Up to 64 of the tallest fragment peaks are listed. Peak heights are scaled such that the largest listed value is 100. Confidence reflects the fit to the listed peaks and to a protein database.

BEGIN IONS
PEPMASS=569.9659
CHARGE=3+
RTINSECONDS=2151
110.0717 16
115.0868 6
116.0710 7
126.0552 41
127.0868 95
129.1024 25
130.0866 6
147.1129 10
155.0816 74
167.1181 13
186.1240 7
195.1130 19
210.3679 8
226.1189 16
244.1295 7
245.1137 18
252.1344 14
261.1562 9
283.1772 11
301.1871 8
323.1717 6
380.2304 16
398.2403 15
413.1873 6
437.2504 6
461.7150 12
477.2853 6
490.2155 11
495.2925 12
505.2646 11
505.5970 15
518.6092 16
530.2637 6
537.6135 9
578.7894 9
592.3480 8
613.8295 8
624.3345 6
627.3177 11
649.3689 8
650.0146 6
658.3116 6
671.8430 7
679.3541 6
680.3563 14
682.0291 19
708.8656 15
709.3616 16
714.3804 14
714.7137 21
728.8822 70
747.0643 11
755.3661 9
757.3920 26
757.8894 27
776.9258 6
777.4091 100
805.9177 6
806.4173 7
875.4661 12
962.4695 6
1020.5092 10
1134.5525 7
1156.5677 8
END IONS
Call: GPPPQGGNKPQ[Deamidated]GPPPPGK, probability 95%
Modified residues: deamidation on Q11
Theoretical neutral mass: 1706.8740 Da
Precursor mass error: +1.1 ppm
Cleavages seen: 10 of 17
Precursor neutral mass: 1706.876 Da
Order not shown by the fragments: G1-P2, Q5-K9, P10-Q11, P16-G17
Assigned peaks:
ion	m/z
y16++	777.4091
a2	127.0868
b2	155.0816
y15++	728.8822
y1-H2O	129.1024
internal PP	195.1130
y16+++	518.6092
y4-H2O	380.2304
internal PQ	226.1189
y4	398.2403
y14++	680.3563
b3	252.1344
internal PP-CO	167.1181
y9	875.4661
y5	495.2925
y3-H2O	283.1772
y1	147.1129
y6	592.3480
y7	649.3689
y3	301.1871
y2-H2O	186.1240
y14-NH3++	671.8430
b11++	530.2637
y1-NH3	130.0866
internal PPQ	323.1717

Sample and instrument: The sample analysed here came from Homo sapiens. Conditions of this sample: material: stimulated saliva; extract: LysC and trypsin digest; method: nano-LC C18 reversed phase, Q Exactive HF, top12 DDA HCD. Ions fragmented via HCD.